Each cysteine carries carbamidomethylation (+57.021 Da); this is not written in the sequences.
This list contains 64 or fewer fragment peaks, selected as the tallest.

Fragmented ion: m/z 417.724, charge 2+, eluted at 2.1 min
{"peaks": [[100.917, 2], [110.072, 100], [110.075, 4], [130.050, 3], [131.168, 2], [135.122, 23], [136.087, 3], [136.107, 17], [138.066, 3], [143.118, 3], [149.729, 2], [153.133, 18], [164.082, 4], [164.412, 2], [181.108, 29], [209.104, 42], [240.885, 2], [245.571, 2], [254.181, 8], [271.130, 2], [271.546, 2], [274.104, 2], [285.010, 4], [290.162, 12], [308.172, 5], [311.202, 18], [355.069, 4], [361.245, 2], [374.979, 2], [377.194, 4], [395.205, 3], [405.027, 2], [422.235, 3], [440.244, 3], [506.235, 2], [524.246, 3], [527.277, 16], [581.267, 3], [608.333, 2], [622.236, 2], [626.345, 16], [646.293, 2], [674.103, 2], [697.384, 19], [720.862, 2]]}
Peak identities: y1+ +K[Label:13C(6)] 153.133 | y2+ +T 254.181 | y3+ +G 311.202 | y4+ +E 440.244 | y5+ +S 527.277 | y6+ +V 626.345 | y7+ +A 697.384 | b2+ +HA 209.104 | b3+ +V 308.172 | b4+ +S 395.205 | b5+ +E 524.246 | b6+ +G 581.267 | y1-H2O+ 135.122 | y1-NH3+ 136.107 | y4-H2O+ 422.235 | y6-H2O+ 608.333 | b3-H2O+ 290.162 | b4-H2O+ 377.194 | b5-H2O+ 506.235 | a2+ 181.108 | int(SEG) 274.104 | imm. H 110.072
Peptide matches: {"HAVSEGTK[Label:13C(6)]": "very strong"}
Calculated monoisotopic mass: 833.4339 Da | Explained intensity: 86% | Bonds covered: 7 of 7 | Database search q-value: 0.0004 | Precursor neutral mass: 833.433 Da | Stretches of unproven order: none

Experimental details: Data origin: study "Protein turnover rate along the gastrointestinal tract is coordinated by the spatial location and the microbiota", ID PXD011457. Species: Mus musculus. Sample conditions: treatment: germ-free. The protease here was trypsin. Acquired with HCD fragmentation.